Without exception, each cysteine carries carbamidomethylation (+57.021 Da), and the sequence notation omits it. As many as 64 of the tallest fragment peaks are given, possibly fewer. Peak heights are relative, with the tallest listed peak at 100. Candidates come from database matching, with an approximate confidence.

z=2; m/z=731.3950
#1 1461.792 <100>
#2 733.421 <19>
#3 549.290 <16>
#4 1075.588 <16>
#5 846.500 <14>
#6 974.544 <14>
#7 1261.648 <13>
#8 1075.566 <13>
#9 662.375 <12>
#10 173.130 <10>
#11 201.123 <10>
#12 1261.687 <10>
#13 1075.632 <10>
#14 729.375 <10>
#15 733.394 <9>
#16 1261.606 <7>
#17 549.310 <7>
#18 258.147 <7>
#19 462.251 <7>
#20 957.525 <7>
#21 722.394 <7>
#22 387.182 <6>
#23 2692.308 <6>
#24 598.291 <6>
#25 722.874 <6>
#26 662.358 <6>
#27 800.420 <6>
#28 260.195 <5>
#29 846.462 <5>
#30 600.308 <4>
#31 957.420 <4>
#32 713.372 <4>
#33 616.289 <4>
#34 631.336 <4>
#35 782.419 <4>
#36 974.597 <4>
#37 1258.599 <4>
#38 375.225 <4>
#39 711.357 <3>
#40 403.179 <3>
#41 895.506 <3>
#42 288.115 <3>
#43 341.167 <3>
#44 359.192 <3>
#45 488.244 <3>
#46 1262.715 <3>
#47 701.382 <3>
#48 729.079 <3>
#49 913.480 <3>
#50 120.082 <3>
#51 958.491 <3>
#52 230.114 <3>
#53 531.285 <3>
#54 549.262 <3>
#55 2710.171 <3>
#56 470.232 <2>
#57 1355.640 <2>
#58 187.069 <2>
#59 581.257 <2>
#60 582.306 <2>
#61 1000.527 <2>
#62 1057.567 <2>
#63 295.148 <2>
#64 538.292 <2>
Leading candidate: SLGETQLALSSDLK
Est. probability: 0.99
Modifications: none
Error: +2.2 ppm
Share of listed intensity explained: 50%
Cleavages seen: 11 of 13
Protein: Cytoskeleton-associated protein 4 (Ckap4, Q8BMK4)
Position in protein: 450-463
Species: Mus musculus
What each peak is: 173.130 a2; 201.123 b2; 230.114 int(TQ); 258.147 b3; 260.195 y2; 359.192 a4; 375.225 y3; 387.182 b4; 403.179 int(LSSD); 462.251 y4; 470.232 b5-H2O; 488.244 b5; 531.285 y5-H2O; 549.290 y5; 598.291 b6-H2O; 616.289 b6; 631.336 y12++; 662.375 y6; 701.382 a7; 711.357 b7-H2O; 722.394 prec-H2O++; 722.874 prec-NH3++; 729.375 b7; 733.421 y7; 782.419 b8-H2O; 800.420 b8; 846.500 y8; 895.506 b9-H2O; 957.525 y9-NH3; 974.544 y9; 1000.527 b10; 1075.588 y10; 1261.648 y12

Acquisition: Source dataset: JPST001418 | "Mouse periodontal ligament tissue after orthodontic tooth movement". Species: Mus musculus. The study profiles the extracellular matrix proteome of mouse molar periodontal ligament and how it changes under mechanical loading. Orthodontic tooth movement was induced with a coil spring for 14 days, the contralateral molar served as control, and the mesial (compression) and distal (tension) sides of the ligament were laser-microdissected and analysed separately. Recorded for this sample: strain: C57BL/6J; material: periodontal ligament, distal side (tension); treatment: none (contralateral control molar); time: 14 days. Proteins were proteolysed with trypsin. The mass spectrometer was TripleTOF 5600.